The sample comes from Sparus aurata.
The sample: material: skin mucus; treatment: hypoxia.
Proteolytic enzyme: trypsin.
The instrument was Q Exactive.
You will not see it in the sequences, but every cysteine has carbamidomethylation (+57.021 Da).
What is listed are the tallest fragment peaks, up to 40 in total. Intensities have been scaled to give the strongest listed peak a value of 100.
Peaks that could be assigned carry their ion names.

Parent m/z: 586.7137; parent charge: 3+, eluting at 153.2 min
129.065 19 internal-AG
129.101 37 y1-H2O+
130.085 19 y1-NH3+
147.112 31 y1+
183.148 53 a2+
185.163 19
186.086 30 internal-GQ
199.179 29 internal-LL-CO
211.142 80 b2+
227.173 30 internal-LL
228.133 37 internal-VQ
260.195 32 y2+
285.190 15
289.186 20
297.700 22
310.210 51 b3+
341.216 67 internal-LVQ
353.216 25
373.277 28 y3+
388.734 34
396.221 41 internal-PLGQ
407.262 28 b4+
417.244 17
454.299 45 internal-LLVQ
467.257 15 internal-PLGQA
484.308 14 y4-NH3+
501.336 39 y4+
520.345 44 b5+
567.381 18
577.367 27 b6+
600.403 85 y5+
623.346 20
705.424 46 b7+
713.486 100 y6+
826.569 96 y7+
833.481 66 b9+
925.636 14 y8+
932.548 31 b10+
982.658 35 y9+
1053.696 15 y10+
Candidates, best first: {"PLVPLGQAGVLLVQILK": "secure, 99%"}
Modified residues: none; Elemental formula: C84H148N20O20; Monoisotopic mass: 1757.1179 Da; Precursor error: +0.8 ppm; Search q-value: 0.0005; Protein's organism: Sparus aurata; Precursor neutral mass: 1757.119 Da; Order not fixed by the main ion series: P1-L2